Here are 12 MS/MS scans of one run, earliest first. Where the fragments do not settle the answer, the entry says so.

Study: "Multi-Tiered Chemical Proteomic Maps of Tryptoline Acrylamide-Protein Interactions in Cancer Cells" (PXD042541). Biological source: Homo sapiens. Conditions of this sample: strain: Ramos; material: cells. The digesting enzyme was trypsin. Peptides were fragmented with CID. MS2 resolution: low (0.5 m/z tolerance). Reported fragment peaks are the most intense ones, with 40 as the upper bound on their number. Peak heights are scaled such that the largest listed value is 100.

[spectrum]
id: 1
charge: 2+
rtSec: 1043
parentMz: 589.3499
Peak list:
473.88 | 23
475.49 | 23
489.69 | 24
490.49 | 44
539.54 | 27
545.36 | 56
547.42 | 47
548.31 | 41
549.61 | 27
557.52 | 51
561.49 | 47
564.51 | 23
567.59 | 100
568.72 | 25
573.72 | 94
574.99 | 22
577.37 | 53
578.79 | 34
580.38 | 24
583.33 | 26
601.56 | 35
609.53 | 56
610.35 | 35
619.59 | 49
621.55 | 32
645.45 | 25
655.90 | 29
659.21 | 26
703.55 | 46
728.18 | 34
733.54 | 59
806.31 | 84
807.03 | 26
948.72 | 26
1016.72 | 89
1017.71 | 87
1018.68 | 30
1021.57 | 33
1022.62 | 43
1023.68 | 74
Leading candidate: (+304.21)-GLPTTTQR
Posterior probability: 0.60
Interpreted peaks: 703.55 [y6+], 475.49 [b2+ +(+304.21)-GL], 645.45 [a4+], 580.38 [p-H2O++]

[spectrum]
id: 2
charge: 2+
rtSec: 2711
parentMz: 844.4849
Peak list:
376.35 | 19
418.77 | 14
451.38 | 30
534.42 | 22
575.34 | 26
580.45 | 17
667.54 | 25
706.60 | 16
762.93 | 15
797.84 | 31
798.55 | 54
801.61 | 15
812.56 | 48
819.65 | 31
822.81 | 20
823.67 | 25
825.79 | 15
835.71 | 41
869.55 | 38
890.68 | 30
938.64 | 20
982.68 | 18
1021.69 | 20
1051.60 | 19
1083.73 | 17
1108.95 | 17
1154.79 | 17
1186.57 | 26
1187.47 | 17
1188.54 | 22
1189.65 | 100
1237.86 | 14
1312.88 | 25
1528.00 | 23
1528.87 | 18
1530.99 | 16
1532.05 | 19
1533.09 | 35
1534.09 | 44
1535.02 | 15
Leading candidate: (+304.21)-AGTATLAMSEK(+304.21)
Posterior probability: 0.99
Intensity explained: 43%
Interpreted peaks: 451.38 [y1+ +K(+304.21)], 580.45 [y2+ +E], 667.54 [y3+ +S], 798.55 [y4+ +M], 869.55 [y5+ +A], 982.68 [y6+ +L], 1083.73 [y7+ +T], 1154.79 [y8+ +A], 1312.88 [y10+ +GT], 376.35 [b1+ +(+304.21)-A], 534.42 [b3+ +GT], 706.60 [b5+ +AT], 819.65 [b6+ +L], 890.68 [b7+ +A], 1021.69 [b8+ +M], 801.61 [b6-H2O+], 1237.86 [b10+ or y9-H2O+], 835.71 [p-H2O++]

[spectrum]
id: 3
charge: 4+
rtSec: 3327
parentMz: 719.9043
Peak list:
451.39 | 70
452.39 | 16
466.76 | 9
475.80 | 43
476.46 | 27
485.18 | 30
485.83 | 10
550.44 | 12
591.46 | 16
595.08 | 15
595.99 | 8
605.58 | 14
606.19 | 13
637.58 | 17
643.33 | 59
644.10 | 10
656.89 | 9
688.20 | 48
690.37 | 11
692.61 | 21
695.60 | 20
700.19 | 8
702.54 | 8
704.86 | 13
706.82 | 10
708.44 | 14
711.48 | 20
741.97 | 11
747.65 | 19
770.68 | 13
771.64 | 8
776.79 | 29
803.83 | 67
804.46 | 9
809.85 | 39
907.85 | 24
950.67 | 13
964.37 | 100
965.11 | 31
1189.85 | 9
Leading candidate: (+304.21)-EASFVHGRPQGTLEIPSESVK(+304.21)
Posterior probability: 0.90
Intensity explained: 53%
Interpreted peaks: 451.39 [y1+ +K(+304.21)], 550.44 [y2+ +V], 637.58 [y3+ +S], 950.67 [y6+ +PSE], 475.80 [y6++], 595.08 [b8++], 907.85 [b14++], 605.58 [b14+++], 964.37 [b15++ +I], 747.65 [b18+++ +PSE], 776.79 [b19+++ +S], 809.85 [b20+++ +V], 711.48 [a4+], 643.33 [b15+++ or b9++], 452.39 [y1+ 13C]

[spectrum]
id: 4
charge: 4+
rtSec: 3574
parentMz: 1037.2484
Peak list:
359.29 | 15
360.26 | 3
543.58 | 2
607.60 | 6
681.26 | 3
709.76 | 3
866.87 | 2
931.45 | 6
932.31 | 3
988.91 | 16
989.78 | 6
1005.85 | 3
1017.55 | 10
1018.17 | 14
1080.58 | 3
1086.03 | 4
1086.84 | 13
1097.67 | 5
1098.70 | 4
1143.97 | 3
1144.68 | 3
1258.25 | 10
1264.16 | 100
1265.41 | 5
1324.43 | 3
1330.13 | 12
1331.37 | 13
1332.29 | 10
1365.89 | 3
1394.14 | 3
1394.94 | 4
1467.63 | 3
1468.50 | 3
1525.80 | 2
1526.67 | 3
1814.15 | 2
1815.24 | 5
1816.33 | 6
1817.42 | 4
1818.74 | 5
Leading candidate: (+304.21)-GRPASLAGAQFGGSGLEDRPSSGSWGSGDQSSSSFDPSR
Posterior probability: 0.90
Intensity explained: 23%
Interpreted peaks: 359.29 [y3+ +PSR], 1097.67 [y10+], 1143.97 [y22++], 1815.24 [y37++], 543.58 [b9++], 681.26 [b11++ +QF], 709.76 [b12++ +G], 866.87 [b16++], 988.91 [b18++ +ED], 1017.55 [b29+++], 1080.58 [y10-NH3+], 360.26 [y3+ 13C], 1098.70 [y10+ 13C]

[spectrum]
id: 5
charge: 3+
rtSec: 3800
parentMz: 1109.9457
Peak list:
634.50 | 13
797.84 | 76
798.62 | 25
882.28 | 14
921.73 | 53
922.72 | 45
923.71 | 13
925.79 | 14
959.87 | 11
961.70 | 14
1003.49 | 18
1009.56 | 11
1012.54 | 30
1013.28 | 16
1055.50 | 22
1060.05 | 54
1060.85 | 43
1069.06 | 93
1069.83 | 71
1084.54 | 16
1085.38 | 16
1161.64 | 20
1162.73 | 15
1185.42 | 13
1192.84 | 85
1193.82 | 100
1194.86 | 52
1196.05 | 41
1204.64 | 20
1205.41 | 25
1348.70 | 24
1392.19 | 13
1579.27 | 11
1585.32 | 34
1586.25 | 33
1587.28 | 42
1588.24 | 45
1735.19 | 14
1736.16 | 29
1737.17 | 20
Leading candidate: (+304.21)-NQSPTEAEK(+304.21)PASSSLPSSPPPQLLTR
Posterior probability: 0.60
Interpreted peaks: 921.73 [y8+], 1192.84 [y11+ +PSS], 1735.19 [y17+], 1084.54 [y18++ +K(+304.21)], 634.50 [b3+ +(+304.21)-NQS], 961.70 [b6+ +PTE], 1161.64 [b8+ +AE], 797.84 [b9++ +K(+304.21)], 1069.06 [b15++], 959.87 [b13-H2O++], 1162.73 [b8+ 13C]

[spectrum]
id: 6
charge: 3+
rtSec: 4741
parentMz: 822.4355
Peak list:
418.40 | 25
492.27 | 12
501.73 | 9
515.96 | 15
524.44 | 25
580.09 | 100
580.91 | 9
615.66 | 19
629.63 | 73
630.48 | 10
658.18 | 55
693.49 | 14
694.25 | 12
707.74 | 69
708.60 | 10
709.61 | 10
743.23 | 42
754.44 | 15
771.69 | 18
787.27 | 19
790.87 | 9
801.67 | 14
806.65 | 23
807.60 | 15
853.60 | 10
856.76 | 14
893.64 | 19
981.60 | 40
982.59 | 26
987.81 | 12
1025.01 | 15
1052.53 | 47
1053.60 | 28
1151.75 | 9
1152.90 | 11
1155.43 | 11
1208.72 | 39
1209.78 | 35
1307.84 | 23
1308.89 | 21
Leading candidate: (+304.21)-LPGYASHQVGVAGAVFDESTR
Posterior probability: 0.99
Intensity explained: 82%
Interpreted peaks: 492.27 [y4+], 754.44 [y6+ +FD], 853.60 [y7+ +V], 981.60 [y9+ +GA], 1052.53 [y10+ +A], 1151.75 [y11+ +V], 1208.72 [y12+ +G], 1307.84 [y13+ +V], 787.27 [y15++ +HQ], 418.40 [b1+ +(+304.21)-L], 806.65 [b5+], 893.64 [b6+ +S], 515.96 [b7++ +H], 580.09 [b8++ +Q], 629.63 [b9++ +V], 658.18 [b10++ +G], 707.74 [b11++ +V], 743.23 [b12++ +A], 771.69 [b13++ +G], 856.76 [b15++ +AV], 987.81 [b17++ +FD], 807.60 [b5+ 13C], 982.59 [y9+ 13C], 1053.60 [y10+ 13C], 1209.78 [y12+ 13C], 1308.89 [y13+ 13C]

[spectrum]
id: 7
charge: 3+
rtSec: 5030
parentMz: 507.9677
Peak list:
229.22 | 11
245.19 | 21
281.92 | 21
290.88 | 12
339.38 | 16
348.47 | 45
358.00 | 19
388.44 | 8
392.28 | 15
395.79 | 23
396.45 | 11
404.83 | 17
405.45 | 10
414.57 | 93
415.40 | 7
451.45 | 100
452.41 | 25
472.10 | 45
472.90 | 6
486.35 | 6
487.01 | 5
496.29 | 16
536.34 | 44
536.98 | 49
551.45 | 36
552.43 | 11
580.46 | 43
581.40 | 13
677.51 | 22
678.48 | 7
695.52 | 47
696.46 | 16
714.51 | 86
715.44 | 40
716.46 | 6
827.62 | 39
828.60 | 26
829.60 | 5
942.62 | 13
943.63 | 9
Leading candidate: (+304.21)-FVYLDEK(+304.21)
Posterior probability: 0.99
Intensity explained: 71%
Interpreted peaks: 451.45 [y1+ +K(+304.21)], 580.46 [y2+ +E], 290.88 [y2++], 695.52 [y3+ +D], 348.47 [y3++], 404.83 [y4++ +L], 486.35 [y5++ +Y], 551.45 [b2+ +(+304.21)-FV], 714.51 [b3+ +Y], 358.00 [b3++], 827.62 [b4+ +L], 414.57 [b4++], 942.62 [b5+ +D], 472.10 [b5++], 677.51 [y3-H2O+], 395.79 [y4-H2O++], 552.43 [b2+ 13C], 581.40 [y2+ 13C], 715.44 [b3+ 13C], 828.60 [b4+ 13C], 943.63 [b5+ 13C]

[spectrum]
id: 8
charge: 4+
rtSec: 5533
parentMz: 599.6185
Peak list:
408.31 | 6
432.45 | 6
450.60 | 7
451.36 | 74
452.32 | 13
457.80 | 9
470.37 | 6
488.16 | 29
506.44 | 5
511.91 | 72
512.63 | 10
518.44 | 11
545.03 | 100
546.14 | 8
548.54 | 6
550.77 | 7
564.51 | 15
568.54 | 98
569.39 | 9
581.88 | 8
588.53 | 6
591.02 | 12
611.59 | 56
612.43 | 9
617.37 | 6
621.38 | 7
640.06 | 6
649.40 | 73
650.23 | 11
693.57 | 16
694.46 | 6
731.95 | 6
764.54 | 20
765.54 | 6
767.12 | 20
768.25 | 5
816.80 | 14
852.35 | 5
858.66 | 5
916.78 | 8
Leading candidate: (+304.21)-APQVDVDK(+304.21)AVAELK(+304.21)
Posterior probability: 0.90
Intensity explained: 26%
Interpreted peaks: 451.36 [y1+ +K(+304.21)], 564.51 [y2+ +L], 693.57 [y3+ +E], 764.54 [y4+ +A], 432.45 [y5++ +V], 767.12 [b9++], 816.80 [b10++ +V], 852.35 [b11++ +A], 916.78 [b12++ +E], 506.44 [b7-H2O++], 452.32 [y1+ 13C], 694.46 [y3+ 13C], 765.54 [y4+ 13C]

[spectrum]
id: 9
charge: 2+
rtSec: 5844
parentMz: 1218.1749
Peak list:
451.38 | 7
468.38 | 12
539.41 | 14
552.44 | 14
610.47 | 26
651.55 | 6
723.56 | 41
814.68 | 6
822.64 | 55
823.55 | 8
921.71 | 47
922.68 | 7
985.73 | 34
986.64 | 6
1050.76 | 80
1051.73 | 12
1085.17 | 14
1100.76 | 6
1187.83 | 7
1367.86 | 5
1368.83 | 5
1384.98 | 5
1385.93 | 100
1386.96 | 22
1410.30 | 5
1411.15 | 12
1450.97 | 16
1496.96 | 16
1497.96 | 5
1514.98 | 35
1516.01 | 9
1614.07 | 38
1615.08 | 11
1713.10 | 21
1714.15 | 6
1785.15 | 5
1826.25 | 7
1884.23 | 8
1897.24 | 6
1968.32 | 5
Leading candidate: (+304.21)-YAALVVEPTSDGNYVTK(+304.21)
Posterior probability: 0.99
Intensity explained: 94%
Interpreted peaks: 451.38 [y1+ +K(+304.21)], 552.44 [y2+ +T], 651.55 [y3+ +V], 814.68 [y4+ +Y], 985.73 [y6+ +GN], 1100.76 [y7+ +D], 1187.83 [y8+ +S], 1385.93 [y10+ +PT], 1514.98 [y11+ +E], 1614.07 [y12+ +V], 1713.10 [y13+ +V], 1826.25 [y14+ +L], 1897.24 [y15+ +A], 468.38 [b1+ +(+304.21)-Y], 539.41 [b2+ +A], 610.47 [b3+ +A], 723.56 [b4+ +L], 822.64 [b5+ +V], 921.71 [b6+ +V], 1050.76 [b7+ +E], 1450.97 [b11+], 1785.15 [b14+ +GNY], 1884.23 [b15+ +V], 1367.86 [y10-H2O+], 1368.83 [y10-NH3+], 1496.96 [y11-H2O+], 823.55 [b5+ 13C], 922.68 [b6+ 13C], 986.64 [y6+ 13C], 1051.73 [b7+ 13C], 1386.96 [y10+ 13C], 1516.01 [y11+ 13C], 1615.08 [y12+ 13C], 1714.15 [y13+ 13C]

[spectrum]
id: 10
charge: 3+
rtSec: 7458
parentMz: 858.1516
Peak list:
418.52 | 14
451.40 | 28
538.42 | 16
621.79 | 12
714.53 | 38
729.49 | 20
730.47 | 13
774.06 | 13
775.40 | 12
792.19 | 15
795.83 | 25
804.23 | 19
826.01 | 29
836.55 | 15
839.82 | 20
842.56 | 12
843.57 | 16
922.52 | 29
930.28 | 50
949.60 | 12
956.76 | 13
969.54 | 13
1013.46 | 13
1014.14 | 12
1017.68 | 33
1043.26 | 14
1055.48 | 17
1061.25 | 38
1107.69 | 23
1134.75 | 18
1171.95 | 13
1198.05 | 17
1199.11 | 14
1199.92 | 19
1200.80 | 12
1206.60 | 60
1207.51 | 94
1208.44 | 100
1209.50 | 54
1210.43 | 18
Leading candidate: (+304.21)-LENGGFPYEK(+304.21)DLIEAIR
Posterior probability: 0.99
Intensity explained: 24%
Interpreted peaks: 714.53 [y6+], 826.01 [y11++], 956.76 [y14++ +GGF], 1013.46 [y15++ +N], 775.40 [b5+], 922.52 [b6+ +F], 930.28 [b11++], 1043.26 [b13++ +LI], 1107.69 [b14++ +E], 1199.92 [b16++ +AI]

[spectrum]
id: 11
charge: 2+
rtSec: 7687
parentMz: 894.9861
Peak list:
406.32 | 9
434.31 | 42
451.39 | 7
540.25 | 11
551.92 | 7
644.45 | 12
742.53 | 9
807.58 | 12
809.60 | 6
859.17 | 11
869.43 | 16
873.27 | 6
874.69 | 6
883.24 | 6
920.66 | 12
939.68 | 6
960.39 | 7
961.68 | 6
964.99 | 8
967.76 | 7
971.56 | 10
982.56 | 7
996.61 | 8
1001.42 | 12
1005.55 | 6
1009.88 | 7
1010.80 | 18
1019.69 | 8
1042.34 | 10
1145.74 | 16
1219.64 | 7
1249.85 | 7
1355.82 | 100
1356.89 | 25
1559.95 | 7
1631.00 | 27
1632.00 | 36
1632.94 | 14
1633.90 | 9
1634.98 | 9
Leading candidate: (+304.21)-EPIYIVTEYMAR
Posterior probability: 0.99
Intensity explained: 50%
Interpreted peaks: 540.25 [y4+], 869.43 [y7+ +VTE], 982.56 [y8+ +I], 1145.74 [y9+ +Y], 1355.82 [y11+ +PI], 434.31 [b1+ +(+304.21)-E], 644.45 [b3+ +PI], 807.58 [b4+ +Y], 920.66 [b5+ +I], 1019.69 [b6+ +V], 1249.85 [b8+ +TE], 406.32 [a1+], 1356.89 [y11+ 13C]

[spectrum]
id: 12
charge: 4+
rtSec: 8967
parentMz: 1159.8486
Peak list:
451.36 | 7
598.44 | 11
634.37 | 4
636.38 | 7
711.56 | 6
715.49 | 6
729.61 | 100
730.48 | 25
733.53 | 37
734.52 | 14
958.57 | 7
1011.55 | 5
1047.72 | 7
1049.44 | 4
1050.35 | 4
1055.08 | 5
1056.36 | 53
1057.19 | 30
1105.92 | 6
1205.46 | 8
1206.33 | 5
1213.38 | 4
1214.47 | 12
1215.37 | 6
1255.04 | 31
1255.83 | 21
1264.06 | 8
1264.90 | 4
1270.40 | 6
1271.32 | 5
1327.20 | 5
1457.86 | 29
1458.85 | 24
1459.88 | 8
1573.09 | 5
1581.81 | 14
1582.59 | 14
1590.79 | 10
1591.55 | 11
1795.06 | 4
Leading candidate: (+304.21)-ELSVPQGPGAGAESTGEIINNTVPLENSIPGNC(+57.02)C(+57.02)SALFK(+304.21)
Posterior probability: 0.90
Intensity explained: 67%
Interpreted peaks: 451.36 [y1+ +K(+304.21)], 598.44 [y2+ +F], 711.56 [y3+ +L], 1457.86 [y10+], 729.61 [y10++], 1056.36 [y16++], 1105.92 [y17++ +V], 1213.38 [y19++ +NT], 1270.40 [y20++ +N], 634.37 [b3+ +(+304.21)-ELS], 733.53 [b4+ +V], 958.57 [b6+ +PQ], 1214.47 [b22++], 1590.79 [b29++], 1011.55 [y6-H2O+], 715.49 [b4-H2O+], 1255.04 [b23-H2O++], 1581.81 [b29-H2O++ or b29-NH3++], 734.52 [b4+ 13C], 1458.85 [y10+ 13C]